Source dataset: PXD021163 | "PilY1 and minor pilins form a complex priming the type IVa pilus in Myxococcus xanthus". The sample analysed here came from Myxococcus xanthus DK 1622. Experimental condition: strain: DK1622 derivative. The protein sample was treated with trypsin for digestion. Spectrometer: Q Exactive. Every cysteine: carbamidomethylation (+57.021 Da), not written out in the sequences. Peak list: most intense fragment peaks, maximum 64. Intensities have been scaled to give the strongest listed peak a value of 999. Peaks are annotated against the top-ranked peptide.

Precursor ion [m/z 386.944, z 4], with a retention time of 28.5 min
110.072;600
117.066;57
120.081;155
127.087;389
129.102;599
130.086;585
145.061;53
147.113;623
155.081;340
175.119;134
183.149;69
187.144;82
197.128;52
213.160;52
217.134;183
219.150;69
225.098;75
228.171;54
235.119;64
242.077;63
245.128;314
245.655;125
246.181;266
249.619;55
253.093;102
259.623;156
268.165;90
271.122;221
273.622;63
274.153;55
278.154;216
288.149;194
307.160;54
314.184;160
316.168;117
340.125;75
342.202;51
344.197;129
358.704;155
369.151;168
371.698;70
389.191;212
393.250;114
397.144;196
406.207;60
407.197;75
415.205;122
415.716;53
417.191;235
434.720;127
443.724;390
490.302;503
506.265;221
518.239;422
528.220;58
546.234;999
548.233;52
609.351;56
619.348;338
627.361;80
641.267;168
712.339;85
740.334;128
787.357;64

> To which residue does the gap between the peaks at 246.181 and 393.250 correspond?
The difference is 147.069, which corresponds to phenylalanine (F), residue mass 147.068.

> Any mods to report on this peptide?
Nope.

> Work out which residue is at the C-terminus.
K (lysine).

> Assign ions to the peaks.
147.113,y1 +K
246.181,y2 +V
393.250,y3 +F
197.128,y3(2+)
490.302,y4 +P
245.655,y4(2+)
627.361,y5 +H
314.184,y5(2+)
371.698,y6(2+) +D
443.724,y8(2+) +GS
288.149,b2 +MR
417.191,b3 +E
546.234,b4 +E
273.622,b4(2+)
129.102,y1-H2O
130.086,y1-NH3
228.171,y2-H2O
406.207,y7-H2O(2+)
434.720,y8-H2O(2+)
271.122,b2-NH3
528.220,b4-H2O
518.239,a4
117.066,GS-CO internal
145.061,GS internal
217.134,PF-CO internal
225.098,DH-CO internal
235.119,HP internal
245.128,PF internal
253.093,DH internal
340.125,SDH internal
344.197,PFV internal
397.144,GSDH internal
110.072,imm(H)
120.081,imm(F)

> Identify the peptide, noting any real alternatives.
MREELGSDHPFVK, 99%
Probable second peptide in the scan: GPLVEMK, charge 2, m/z 387.22; its peaks: b2 155.081, b3 268.165, y2 278.154, y3 407.197, y4 506.265, y5 619.348